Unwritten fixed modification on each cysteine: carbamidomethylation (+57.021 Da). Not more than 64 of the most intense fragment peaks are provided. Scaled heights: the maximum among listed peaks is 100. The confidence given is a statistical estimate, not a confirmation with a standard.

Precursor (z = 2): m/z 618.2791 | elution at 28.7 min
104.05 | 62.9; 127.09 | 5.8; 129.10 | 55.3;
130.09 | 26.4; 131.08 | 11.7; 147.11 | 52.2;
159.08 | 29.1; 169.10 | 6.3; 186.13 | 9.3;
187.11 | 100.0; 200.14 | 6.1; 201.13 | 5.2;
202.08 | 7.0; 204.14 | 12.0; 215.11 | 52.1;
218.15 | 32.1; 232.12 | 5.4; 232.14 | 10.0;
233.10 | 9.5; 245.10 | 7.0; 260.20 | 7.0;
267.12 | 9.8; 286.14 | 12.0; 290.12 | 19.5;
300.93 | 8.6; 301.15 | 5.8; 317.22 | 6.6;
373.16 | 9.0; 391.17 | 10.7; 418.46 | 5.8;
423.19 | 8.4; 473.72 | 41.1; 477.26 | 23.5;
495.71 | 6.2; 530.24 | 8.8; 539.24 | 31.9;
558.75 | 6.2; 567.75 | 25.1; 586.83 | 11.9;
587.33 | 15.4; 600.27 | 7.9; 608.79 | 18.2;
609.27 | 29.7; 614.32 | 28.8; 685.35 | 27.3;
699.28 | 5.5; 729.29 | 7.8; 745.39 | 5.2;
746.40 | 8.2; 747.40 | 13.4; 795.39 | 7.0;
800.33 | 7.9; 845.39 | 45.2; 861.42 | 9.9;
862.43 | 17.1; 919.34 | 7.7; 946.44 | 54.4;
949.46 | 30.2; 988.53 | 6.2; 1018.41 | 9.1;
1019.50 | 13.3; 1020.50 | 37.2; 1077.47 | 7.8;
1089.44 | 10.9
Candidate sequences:
- TGMTCAHCVAK 0.99
Modifications: only the fixed ones
Monoisotopic mass: 1234.5257 Da
Error: +14.5 ppm
Intensity explained: 57%
Backbone bonds with an ion: 10 of 10
Cleavage: one end was not made by the enzyme
Order not fixed by the main ion series: none
Labelled peaks:
mz,ion
147.11,y1
218.15,y2
317.22,y3
477.26,y4
614.32,y5
685.35,y6
845.39,y7
946.44,y8
473.72,y8^2
539.24,y9^2
567.75,y10^2
159.08,b2
290.12,b3
391.17,b4
919.34,b8
1018.41,b9
1089.44,b10
129.10,y1-H2O
130.09,y1-NH3
200.14,y2-H2O
201.13,y2-NH3
530.24,y9-H2O^2
558.75,y10-H2O^2
373.16,b4-H2O
131.08,a2
609.27,prec-H2O^2
233.10,int. MT
104.05,imm(M)

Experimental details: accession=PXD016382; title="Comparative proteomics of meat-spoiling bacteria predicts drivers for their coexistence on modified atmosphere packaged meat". Sample details: material: bacterial cells; medium: meat simulation medium; time: exponential growth phase. For digestion, trypsin was used. Acquisition: HCD on Q Exactive HF-X.